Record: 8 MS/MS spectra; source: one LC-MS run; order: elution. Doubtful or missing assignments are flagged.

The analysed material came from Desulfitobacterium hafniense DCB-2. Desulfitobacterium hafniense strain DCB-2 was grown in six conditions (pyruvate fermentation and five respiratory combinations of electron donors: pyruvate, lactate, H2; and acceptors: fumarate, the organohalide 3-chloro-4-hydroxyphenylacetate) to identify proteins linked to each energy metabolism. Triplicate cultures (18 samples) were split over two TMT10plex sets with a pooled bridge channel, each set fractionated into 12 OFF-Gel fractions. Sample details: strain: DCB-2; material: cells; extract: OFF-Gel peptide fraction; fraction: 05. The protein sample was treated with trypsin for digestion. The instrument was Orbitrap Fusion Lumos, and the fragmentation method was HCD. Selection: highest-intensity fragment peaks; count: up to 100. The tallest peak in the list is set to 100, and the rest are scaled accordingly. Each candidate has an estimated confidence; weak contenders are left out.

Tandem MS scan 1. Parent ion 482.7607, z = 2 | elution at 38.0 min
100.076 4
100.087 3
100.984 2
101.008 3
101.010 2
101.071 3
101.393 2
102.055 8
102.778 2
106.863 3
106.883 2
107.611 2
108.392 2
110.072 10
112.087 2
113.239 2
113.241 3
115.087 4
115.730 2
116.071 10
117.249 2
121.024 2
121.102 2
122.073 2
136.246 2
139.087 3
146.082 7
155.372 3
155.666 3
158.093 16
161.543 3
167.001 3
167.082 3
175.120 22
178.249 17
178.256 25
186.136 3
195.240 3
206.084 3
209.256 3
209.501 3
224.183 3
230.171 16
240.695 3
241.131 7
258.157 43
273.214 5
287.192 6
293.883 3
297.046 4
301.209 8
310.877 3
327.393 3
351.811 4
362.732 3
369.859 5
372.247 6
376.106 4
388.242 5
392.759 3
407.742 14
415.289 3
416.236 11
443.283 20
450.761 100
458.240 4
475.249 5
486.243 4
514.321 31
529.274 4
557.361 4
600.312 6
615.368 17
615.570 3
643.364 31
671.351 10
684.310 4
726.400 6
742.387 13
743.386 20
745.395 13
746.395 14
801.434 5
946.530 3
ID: (tmt)-AAAAEM(ox)R (98%)
Modified residues: a TMT 6/10/11-plex tag on the N-terminus and oxidation on M6
Molecular formula: C36[13C]4H70N11[15N]O13S
Share of listed intensity explained: 51%
Order not shown by the fragments: none
Assignments: immonium E at 102.055; immonium R-NH3 at 112.087; y1-NH3 at 158.093; y1 at 175.120; cleaved tag at 230.171; y2-CH4SO at 258.157; a1 at 273.214; b1 at 301.209; b2 at 372.247; a3 at 415.289; b3 at 443.283; precursor-CH4SO++ at 450.761; y4-CH4SO at 458.240; b4 at 514.321; y5-CH4SO at 529.274; y6-CH4SO at 600.312; a5 at 615.368; b5 at 643.364; b6-CH4SO at 726.400

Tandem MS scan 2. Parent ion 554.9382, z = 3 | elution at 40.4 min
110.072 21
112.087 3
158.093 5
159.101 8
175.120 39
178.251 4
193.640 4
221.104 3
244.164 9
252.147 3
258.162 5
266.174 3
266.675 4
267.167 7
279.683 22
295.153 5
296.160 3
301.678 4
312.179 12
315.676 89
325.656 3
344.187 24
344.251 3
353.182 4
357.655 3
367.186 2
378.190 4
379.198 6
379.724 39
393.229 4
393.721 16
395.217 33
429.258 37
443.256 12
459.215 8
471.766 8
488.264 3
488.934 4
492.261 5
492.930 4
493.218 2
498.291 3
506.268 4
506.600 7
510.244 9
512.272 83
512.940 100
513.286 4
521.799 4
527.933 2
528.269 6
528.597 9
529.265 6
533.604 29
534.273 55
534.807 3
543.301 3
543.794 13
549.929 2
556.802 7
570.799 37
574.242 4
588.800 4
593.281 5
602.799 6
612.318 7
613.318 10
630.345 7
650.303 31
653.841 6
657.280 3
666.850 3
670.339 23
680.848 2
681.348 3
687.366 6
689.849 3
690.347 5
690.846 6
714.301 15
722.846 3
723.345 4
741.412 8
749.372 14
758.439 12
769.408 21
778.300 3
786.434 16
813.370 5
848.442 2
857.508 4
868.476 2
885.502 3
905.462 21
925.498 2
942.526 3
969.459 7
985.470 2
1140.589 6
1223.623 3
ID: (tmt)-REDGVVGM(ox)DM(ox)HR (99%)
Modified residues: a TMT 6/10/11-plex tag on the N-terminus, oxidation on M8 and oxidation on M10
Molecular formula: C63[13C]4H112N21[15N]O23S2
Share of listed intensity explained: 42%
Order not shown by the fragments: none
Assignments: immonium H at 110.072; immonium R-NH3 at 112.087; y1-NH3 at 158.093; y1 at 175.120; b1++ at 193.640; b2++ at 258.162; y2-NH3 at 295.153; y2 at 312.179; b3++ at 315.676; b4++ at 344.187; b5++ at 393.721; y3-CH4SO at 395.217; b6++ at 443.256; y3 at 459.215; b7++ at 471.766; b2-NH3 at 498.291; y4-CH4SO at 510.244; precursor-CH4SO+++ at 533.604; y4 at 574.242; b9++ at 602.799; b3-NH3 at 613.318; b3 at 630.345; y5-CH4SO at 657.280; b4-NH3 at 670.339; b4 at 687.366; y6-CH4SO at 714.301; a5 at 758.439; b5-NH3 at 769.408; y6 at 778.300; b5 at 786.434; y7-CH4SO at 813.370; a6 at 857.508; b6-NH3 at 868.476; b6 at 885.502; b7-NH3 at 925.498; b7 at 942.526; y9-CH4SO at 969.459; b9-CH4SO at 1140.589

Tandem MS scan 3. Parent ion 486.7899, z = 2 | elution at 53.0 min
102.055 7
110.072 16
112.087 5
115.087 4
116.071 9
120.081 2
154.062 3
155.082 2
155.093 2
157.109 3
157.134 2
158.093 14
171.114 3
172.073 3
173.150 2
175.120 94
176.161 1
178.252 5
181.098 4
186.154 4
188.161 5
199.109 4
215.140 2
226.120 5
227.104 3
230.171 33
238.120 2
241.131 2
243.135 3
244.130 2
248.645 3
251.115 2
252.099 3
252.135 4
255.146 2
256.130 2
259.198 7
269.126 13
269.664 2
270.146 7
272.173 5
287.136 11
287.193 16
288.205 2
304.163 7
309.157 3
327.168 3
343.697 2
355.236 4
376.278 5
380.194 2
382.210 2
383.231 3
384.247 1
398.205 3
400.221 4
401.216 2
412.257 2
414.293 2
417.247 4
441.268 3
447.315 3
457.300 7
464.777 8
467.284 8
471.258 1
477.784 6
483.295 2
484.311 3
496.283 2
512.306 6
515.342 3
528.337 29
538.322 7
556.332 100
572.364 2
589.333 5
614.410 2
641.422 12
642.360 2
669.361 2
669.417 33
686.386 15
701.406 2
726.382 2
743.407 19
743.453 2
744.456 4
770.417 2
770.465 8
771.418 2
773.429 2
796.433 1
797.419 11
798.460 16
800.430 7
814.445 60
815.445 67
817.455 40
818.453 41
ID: (tmt)-GPTAIER (90%)
Modified residues: a TMT 6/10/11-plex tag on the N-terminus
Molecular formula: C39[13C]4H74N11[15N]O13
Share of listed intensity explained: 51%
Order not shown by the fragments: T3-A4
Assignments: immonium E at 102.055; immonium R-NH3 at 112.087; y1-H2O at 157.109; y1-NH3 at 158.093; y1 at 175.120; cleaved tag at 230.171; internal-PTA-H2O at 252.135; a1 at 259.198; internal-PTA at 270.146; y2-NH3 at 287.136; b1 at 287.193; y2 at 304.163; y6++ at 343.697; internal-PTAI at 383.231; b2 at 384.247; y3-NH3 at 400.221; y3 at 417.247; a3 at 457.300; b3-H2O at 467.284; y4-NH3 at 471.258; precursor-H2O++ at 477.784; a4 at 528.337; b4-H2O at 538.322; b4 at 556.332; y5 at 589.333; a5 at 641.422; y6-NH3 at 669.361; b5 at 669.417; y6 at 686.386; a6 at 770.465; b6 at 798.460

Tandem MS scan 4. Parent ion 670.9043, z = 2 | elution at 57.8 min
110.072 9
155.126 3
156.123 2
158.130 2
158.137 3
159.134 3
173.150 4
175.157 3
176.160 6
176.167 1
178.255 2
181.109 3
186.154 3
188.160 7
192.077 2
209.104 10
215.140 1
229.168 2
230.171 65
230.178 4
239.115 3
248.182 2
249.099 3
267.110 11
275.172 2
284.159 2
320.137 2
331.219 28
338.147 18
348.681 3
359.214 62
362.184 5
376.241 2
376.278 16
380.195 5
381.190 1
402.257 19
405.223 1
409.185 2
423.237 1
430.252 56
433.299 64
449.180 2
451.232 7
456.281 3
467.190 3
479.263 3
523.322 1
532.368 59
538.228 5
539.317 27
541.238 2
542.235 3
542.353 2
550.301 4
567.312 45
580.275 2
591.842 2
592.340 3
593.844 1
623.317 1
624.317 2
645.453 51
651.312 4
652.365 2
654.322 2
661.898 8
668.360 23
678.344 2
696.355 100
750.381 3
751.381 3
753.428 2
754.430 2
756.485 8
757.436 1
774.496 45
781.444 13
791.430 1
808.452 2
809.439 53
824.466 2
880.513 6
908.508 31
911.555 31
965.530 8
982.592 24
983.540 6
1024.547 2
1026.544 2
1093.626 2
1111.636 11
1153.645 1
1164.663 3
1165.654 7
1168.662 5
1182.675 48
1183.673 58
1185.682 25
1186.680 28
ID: (tmt)-EAHEIVGK(tmt) (99%)
Modified residues: a TMT 6/10/11-plex tag on the N-terminus and a TMT 6/10/11-plex tag on K8
Molecular formula: C54[13C]8H103N13[15N]2O17
Share of listed intensity explained: 75%
Order not shown by the fragments: none
Assignments: immonium H at 110.072; internal-AH-CO at 181.109; internal-AH at 209.104; cleaved tag at 230.171; internal-HE-CO at 239.115; internal-HE-H2O at 249.099; internal-HE at 267.110; internal-AHE-H2O at 320.137; a1 at 331.219; internal-AHE at 338.147; b4++ at 348.681; b1 at 359.214; internal-HEI-H2O at 362.184; y1 at 376.278; internal-HEI at 380.195; a2 at 402.257; b5++ at 405.223; b2 at 430.252; y2 at 433.299; internal-AHEI at 451.232; y6++ at 456.281; internal-HEIV at 479.263; y3 at 532.368; a3 at 539.317; b3 at 567.312; y4 at 645.453; precursor-H2O++ at 661.898; a4 at 668.360; b4-H2O at 678.344; b4 at 696.355; y5-H2O at 756.485; y5 at 774.496; a5 at 781.444; b5-H2O at 791.430; b5 at 809.439; a6 at 880.513; b6 at 908.508; y6 at 911.555; b7 at 965.530; y7 at 982.592

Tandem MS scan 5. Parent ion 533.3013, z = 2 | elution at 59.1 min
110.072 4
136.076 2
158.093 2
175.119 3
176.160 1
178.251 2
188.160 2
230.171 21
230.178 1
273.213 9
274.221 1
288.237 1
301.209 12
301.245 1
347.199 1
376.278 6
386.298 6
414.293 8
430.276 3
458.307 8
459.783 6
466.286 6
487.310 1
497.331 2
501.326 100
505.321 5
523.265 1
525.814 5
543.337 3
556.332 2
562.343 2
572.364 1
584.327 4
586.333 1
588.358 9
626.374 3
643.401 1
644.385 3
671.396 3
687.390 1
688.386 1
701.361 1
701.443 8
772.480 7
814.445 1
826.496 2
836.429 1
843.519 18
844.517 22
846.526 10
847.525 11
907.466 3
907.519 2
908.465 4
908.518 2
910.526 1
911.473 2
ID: (tmt)-ALEQYGR (90%)
Modified residues: a TMT 6/10/11-plex tag on the N-terminus
Molecular formula: C44[13C]4H77N12[15N]O14
Share of listed intensity explained: 21%
Order not shown by the fragments: Y5-G6
Assignments: immonium Y at 136.076; y1-NH3 at 158.093; y1 at 175.119; cleaved tag at 230.171; a1 at 273.213; b1 at 301.209; a2 at 386.298; b2 at 414.293; y4 at 523.265; b3 at 543.337; a4 at 643.401; b4 at 671.396

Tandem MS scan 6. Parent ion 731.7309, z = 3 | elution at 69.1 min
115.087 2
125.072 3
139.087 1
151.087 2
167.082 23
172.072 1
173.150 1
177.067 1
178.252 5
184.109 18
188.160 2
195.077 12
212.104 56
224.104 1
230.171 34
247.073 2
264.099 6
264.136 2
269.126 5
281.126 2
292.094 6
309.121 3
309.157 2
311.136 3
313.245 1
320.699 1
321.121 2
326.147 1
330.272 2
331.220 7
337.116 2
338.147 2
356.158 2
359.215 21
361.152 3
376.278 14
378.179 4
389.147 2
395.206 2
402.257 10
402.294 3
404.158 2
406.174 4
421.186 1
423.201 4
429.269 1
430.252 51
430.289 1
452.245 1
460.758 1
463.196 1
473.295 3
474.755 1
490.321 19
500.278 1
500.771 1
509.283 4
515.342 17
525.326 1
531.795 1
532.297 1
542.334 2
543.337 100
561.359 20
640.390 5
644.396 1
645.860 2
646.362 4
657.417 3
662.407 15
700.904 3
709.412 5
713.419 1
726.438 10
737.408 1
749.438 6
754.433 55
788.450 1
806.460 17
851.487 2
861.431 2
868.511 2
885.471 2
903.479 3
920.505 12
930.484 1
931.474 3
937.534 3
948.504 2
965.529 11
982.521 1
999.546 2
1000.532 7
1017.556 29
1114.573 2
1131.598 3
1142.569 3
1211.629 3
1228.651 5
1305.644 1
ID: (tmt)-EALPNPNPNPNGSTANK(tmt) (99%)
Modified residues: a TMT 6/10/11-plex tag on the N-terminus and a TMT 6/10/11-plex tag on K17
Molecular formula: C88[13C]8H155N25[15N]2O31
Share of listed intensity explained: 80%
Order not shown by the fragments: none
Assignments: internal-NG at 172.072; internal-PN-CO at 184.109; internal-PN at 212.104; cleaved tag at 230.171; internal-PNG at 269.126; internal-PNP at 309.157; internal-NPN at 326.147; a1 at 331.220; internal-PNGS at 356.158; b1 at 359.215; y1 at 376.278; a2 at 402.257; internal-PNPN at 423.201; b2 at 430.252; y7-NH3++ at 452.245; y7++ at 460.758; y2-NH3 at 473.295; y2 at 490.321; y8-H2O++ at 500.278; y8-NH3++ at 500.771; y8++ at 509.283; a3 at 515.342; b3-H2O at 525.326; b3 at 543.337; y3 at 561.359; b4 at 640.390; y4-H2O at 644.396; y4 at 662.407; a5 at 726.438; b5-NH3 at 737.408; y5 at 749.438; b5 at 754.433; y6-H2O at 788.450; y6 at 806.460; b6 at 851.487; y7-NH3 at 903.479; y7 at 920.505; a7 at 937.534; b7-NH3 at 948.504; b7 at 965.529; y8-H2O at 999.546; y8-NH3 at 1000.532; y8 at 1017.556; y9-NH3 at 1114.573; y9 at 1131.598; y10-NH3 at 1211.629; y10 at 1228.651

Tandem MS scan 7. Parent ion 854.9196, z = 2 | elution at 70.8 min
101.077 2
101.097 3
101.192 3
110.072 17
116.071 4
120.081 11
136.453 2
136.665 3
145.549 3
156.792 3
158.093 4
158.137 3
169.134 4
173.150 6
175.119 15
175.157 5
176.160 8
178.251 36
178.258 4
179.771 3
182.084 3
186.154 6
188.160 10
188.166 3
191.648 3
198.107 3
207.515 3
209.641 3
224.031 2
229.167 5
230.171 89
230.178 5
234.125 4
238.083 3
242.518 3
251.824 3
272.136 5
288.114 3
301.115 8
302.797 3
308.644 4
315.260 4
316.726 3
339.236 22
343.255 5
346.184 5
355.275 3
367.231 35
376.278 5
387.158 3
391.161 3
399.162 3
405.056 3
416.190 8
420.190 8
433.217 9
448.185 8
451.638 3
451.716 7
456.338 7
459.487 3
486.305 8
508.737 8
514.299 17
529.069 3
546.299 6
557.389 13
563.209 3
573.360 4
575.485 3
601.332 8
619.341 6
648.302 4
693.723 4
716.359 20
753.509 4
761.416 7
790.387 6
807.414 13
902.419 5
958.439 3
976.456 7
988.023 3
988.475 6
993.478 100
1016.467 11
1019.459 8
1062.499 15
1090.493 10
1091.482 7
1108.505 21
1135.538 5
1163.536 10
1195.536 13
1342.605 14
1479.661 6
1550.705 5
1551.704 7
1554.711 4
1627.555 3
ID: (ac)-M(ox)INSVITQM(ox)AEELR (60%) / something unlisted (40%)
Assignments: y1-NH3 at 158.093; y1 at 175.119; b3-H2O at 399.162; y4 at 546.299; b6 at 716.359; y8-NH3 at 976.456; y8 at 993.478; b10 at 1163.536

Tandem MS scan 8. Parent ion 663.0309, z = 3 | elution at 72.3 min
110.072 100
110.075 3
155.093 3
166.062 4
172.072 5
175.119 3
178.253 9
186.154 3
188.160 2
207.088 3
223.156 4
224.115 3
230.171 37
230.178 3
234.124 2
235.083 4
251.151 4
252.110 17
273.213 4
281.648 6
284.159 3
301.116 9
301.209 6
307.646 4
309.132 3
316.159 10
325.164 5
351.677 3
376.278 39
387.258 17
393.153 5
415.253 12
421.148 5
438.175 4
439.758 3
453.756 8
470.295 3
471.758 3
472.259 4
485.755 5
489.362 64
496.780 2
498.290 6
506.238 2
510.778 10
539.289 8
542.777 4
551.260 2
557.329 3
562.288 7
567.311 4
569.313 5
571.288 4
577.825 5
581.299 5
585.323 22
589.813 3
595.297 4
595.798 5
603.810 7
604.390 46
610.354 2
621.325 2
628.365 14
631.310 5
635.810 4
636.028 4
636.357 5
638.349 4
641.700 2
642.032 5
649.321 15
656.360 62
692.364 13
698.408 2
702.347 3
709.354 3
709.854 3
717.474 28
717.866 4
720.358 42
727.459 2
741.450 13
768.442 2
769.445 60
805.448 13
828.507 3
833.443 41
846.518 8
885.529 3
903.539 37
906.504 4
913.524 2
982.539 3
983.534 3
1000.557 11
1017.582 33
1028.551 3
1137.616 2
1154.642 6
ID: (tmt)-ANM(ox)SALHNGEIDLK(tmt) (99%)
Modified residues: a TMT 6/10/11-plex tag on the N-terminus, oxidation on M3 and a TMT 6/10/11-plex tag on K14
Molecular formula: C79[13C]8H145N21[15N]2O27S
Share of listed intensity explained: 79%
Order not shown by the fragments: none
Assignments: immonium H at 110.072; internal-NG at 172.072; internal-LH-CO at 223.156; internal-HN-CO at 224.115; cleaved tag at 230.171; internal-LH at 251.151; internal-HN at 252.110; a1 at 273.213; internal-NGE at 301.116; b1 at 301.209; internal-HNG at 309.132; y1 at 376.278; a2 at 387.258; b2 at 415.253; internal-HNGE at 438.175; b7++ at 485.755; y2 at 489.362; b3-CH4SO at 498.290; b8++ at 542.777; b3 at 562.288; y8-NH3++ at 569.313; b9++ at 571.288; y8++ at 577.825; b4-CH4SO at 585.323; y3 at 604.390; a4 at 621.325; b4-H2O at 631.310; b10++ at 635.810; precursor-CH4SO+++ at 641.700; precursor-CH4SO+++ isotope at 642.032; b4 at 649.321; b5-CH4SO at 656.360; a5 at 692.364; b5-H2O at 702.347; y4 at 717.474; b5 at 720.358; b6-CH4SO at 769.445; a6 at 805.448; y5-H2O at 828.507; b6 at 833.443; y5 at 846.518; y6-H2O at 885.529; y6 at 903.539; b7-CH4SO at 906.504; y7-NH3 at 1000.557; y7 at 1017.582; y8-NH3 at 1137.616; y8 at 1154.642